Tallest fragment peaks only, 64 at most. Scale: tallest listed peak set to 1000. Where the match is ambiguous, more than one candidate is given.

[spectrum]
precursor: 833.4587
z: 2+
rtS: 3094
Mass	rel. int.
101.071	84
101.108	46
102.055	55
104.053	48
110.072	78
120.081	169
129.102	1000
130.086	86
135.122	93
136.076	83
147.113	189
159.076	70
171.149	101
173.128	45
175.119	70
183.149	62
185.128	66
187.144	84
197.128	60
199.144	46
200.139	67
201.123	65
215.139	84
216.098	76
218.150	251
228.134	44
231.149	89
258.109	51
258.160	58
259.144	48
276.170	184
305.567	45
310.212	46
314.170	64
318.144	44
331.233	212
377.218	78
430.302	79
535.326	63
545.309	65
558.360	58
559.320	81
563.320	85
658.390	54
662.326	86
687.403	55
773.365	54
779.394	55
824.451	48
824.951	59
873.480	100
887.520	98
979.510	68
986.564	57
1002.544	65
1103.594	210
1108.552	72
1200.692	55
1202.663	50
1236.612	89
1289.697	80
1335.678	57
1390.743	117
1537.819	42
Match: KFTSVTDSLEQVLAK (99%)
Monoisotopic mass: 1664.8985 Da
Precursor error: +2.6 ppm
Intensity explained: 71%
Cleavages seen: 13 of 14
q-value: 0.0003
Source protein: Nebulin (Neb, A0A571BF58)
Taxon: Mus musculus
Specificity: one end was not made by the enzyme
Assignments:
  101.071 Q immonium
  101.108 a1
  102.055 E immonium
  120.081 F immonium
  129.102 y1-H2O
  130.086 y1-NH3
  147.113 y1
  185.128 int. LA
  200.139 y2-H2O
  201.123 y2-NH3
  218.150 y2
  228.134 int. QV
  258.109 int. EQ
  258.160 b2-H2O
  259.144 b2-NH3
  276.170 b2
  331.233 y3
  377.218 b3
  430.302 y4
  535.326 a5
  545.309 b5-H2O
  558.360 y5
  563.320 b5
  687.403 y6
  779.394 b7
  824.451 p-H2O^2
  824.951 p-H2O^2 13C
  887.520 y8
  979.510 b9
  1002.544 y9
  1103.594 y10
  1108.552 b10
  1202.663 y11
  1236.612 b11
  1289.697 y12
  1335.678 b12
  1390.743 y13
  1537.819 y14

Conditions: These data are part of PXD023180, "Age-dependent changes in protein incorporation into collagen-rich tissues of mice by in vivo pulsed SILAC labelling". The analysed material came from Mus musculus. Conditions of this sample: treatment: pulsed SILAC heavy lysine diet. Cleaved with trypsin. How were the ions fragmented? By HCD.